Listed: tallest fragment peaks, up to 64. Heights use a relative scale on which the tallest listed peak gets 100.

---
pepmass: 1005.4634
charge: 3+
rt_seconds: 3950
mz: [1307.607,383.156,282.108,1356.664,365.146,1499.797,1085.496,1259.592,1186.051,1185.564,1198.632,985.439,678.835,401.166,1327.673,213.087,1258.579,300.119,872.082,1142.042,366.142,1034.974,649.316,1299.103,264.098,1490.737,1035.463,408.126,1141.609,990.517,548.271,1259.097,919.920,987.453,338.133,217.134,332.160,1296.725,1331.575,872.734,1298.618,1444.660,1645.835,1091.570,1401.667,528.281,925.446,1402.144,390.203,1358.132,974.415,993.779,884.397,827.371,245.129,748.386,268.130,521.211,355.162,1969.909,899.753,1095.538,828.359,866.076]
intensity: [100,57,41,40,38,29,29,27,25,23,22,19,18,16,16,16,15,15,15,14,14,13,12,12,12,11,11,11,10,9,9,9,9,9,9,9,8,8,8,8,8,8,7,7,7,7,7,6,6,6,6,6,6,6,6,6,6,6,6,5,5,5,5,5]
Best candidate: DPSTPFSLTVMANC(cam)HPPGDIEVTGTGEGK (0.99)
Chemical formula: C128H200N34O46S2; Monoisotopic mass: 3013.3797 Da; Intensity explained: 61%; Protein: Uncharacterized protein (PSYICH_LOCUS1135, A0A9P0G749); Position in protein: 112-140; Organism: Psylliodes chrysocephalus; Measured neutral mass: 3013.368 Da; Order not shown by the fragments: D1-P2, C14-H15, P17-D19, I20-E21, G24-T25, G26-K29
Fragment assignments: y25(2+) at 1307.607, b4-H2O at 383.156, b3-H2O at 282.108, y14 at 1356.664, y21(2+) at 1085.496, y13 at 1259.592, y23(2+) at 1185.564, y19(2+) at 985.439, y14(2+) at 678.835, b4 at 401.166, b2 at 213.087, b3 at 300.119, y22(2+) at 1142.042, y20(2+) at 1034.974, y7 at 649.316, y25-NH3(2+) at 1299.103, y10 at 990.517, y6 at 548.271, y24(2+) at 1259.097, y18(2+) at 919.920, internal PF-CO at 217.134, internal PFS at 332.160, y25-H2O(2+) at 1298.618, y27(2+) at 1401.667, y4 at 390.203, y26(2+) at 1358.132, y17(2+) at 884.397, y16(2+) at 827.371, internal PF at 245.129, y8 at 748.386, y19 at 1969.909

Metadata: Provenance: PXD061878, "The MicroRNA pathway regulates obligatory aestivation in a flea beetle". This one is from Psylliodes chrysocephalus. Sample conditions: material: whole body, adult females (pool of 4). The peptides result from digestion with trypsin. The instrument was Q Exactive, and the fragmentation method was HCD.